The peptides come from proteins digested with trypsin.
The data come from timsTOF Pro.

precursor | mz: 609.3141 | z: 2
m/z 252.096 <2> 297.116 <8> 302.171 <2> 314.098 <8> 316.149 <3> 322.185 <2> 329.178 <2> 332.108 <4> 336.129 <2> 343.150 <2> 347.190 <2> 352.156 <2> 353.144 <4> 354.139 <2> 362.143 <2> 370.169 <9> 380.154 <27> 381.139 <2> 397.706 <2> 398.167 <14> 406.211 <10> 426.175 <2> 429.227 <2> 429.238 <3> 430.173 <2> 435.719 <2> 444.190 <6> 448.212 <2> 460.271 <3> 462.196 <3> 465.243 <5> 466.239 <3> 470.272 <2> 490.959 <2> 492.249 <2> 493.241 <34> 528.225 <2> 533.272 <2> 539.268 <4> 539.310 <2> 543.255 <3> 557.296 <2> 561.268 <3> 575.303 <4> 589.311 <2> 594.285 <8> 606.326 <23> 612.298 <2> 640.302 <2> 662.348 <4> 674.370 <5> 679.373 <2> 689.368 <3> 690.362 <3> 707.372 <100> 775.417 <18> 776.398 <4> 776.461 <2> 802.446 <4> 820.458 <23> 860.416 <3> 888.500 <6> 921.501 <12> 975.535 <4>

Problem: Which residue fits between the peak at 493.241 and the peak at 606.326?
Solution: Here the gap is 113.085, a match for leucine or isoleucine (L/I) with its residue mass of 113.084.

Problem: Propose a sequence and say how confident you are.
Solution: (-17.03)-QGQTITLSC(+57.02)VK
Confidence in the match: 99%

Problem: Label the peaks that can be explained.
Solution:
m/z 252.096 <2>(unassigned) 297.116 <8>(b3) 302.171 <2>(internal-TLS) 314.098 <8>(unassigned) 316.149 <3>(unassigned) 322.185 <2>(unassigned) 329.178 <2>(unassigned) 332.108 <4>(unassigned) 336.129 <2>(unassigned) 343.150 <2>(unassigned) 347.190 <2>(unassigned) 352.156 <2>(unassigned) 353.144 <4>(unassigned) 354.139 <2>(unassigned) 362.143 <2>(unassigned) 370.169 <9>(a4) 380.154 <27>(b4-H2O) 381.139 <2>(b4-NH3) 397.706 <2>(unassigned) 398.167 <14>(b4) 406.211 <10>(y3) 426.175 <2>(unassigned) 429.227 <2>(unassigned) 429.238 <3>(unassigned) 430.173 <2>(unassigned) 435.719 <2>(unassigned) 444.190 <6>(unassigned) 448.212 <2>(unassigned) 460.271 <3>(unassigned) 462.196 <3>(unassigned) 465.243 <5>(unassigned) 466.239 <3>(unassigned) 470.272 <2>(unassigned) 490.959 <2>(unassigned) 492.249 <2>(unassigned) 493.241 <34>(y4) 528.225 <2>(unassigned) 533.272 <2>(unassigned) 539.268 <4>(unassigned) 539.310 <2>(unassigned) 543.255 <3>(unassigned) 557.296 <2>(unassigned) 561.268 <3>(unassigned) 575.303 <4>(unassigned) 589.311 <2>(unassigned) 594.285 <8>(b6-H2O) 606.326 <23>(y5) 612.298 <2>(b6) 640.302 <2>(unassigned) 662.348 <4>(unassigned) 674.370 <5>(unassigned) 679.373 <2>(unassigned) 689.368 <3>(y6-H2O) 690.362 <3>(unassigned) 707.372 <100>(y6) 775.417 <18>(unassigned) 776.398 <4>(unassigned) 776.461 <2>(unassigned) 802.446 <4>(y7-H2O) 820.458 <23>(y7) 860.416 <3>(unassigned) 888.500 <6>(unassigned) 921.501 <12>(y8) 975.535 <4>(unassigned)
Likely co-fragmented peptide: DESLTVDIEAK/2 at m/z 610.31, with b3 332.108, y3 347.190, y5 575.303, y6 674.370, y7 775.417, y8 888.500, y9 975.535